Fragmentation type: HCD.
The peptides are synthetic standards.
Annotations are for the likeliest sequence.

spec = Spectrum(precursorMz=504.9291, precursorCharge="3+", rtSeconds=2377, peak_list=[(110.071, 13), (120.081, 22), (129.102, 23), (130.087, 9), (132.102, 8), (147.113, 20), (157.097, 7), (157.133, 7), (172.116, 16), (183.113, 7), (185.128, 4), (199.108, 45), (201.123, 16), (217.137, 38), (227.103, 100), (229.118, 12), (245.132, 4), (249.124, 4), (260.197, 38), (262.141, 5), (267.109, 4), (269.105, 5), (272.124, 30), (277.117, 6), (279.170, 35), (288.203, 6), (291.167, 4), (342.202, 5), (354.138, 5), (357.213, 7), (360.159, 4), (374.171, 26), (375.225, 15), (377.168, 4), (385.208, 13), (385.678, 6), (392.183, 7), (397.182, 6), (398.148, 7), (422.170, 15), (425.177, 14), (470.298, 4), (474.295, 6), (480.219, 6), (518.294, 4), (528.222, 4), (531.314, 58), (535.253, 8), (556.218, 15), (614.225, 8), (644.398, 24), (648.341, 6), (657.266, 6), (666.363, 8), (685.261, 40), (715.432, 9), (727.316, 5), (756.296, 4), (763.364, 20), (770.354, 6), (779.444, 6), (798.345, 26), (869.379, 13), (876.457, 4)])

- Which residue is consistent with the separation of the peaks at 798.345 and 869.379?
  Subtraction gives 71.034, which matches the residue mass of alanine (A) (71.037).

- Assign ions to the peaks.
  y_1+ (147.113); y_2+ (260.197); y_3+ (375.225); y_4+ (474.295); y_5+ (531.314); y_6+ (644.398); y_7+ (715.432); b_4+ (425.177); b_5+ (556.218); b_6+ (685.261); b_7+ (798.345); b_8+ (869.379); y_1-H2O+ (129.102); y_1-NH3+ (130.087); y_3-H2O+ (357.213); a_4+ (397.182); a_5+ (528.222); a_6+ (657.266); a_7+ (770.354); int(GVD) (272.124); int(SEH) (354.138); int(LGVD) (385.208); int(EHM) (398.148); imm. H (110.071)

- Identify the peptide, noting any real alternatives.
  - ASEHMELALGVDLK (prob. 0.99)

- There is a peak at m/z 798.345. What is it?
  For m/z 798.345, the assignment is b_7+: the first 7 residues (ASEHMEL), charge 1+.

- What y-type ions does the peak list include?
  y1, y2, y3, y4, y5, y6 and y7.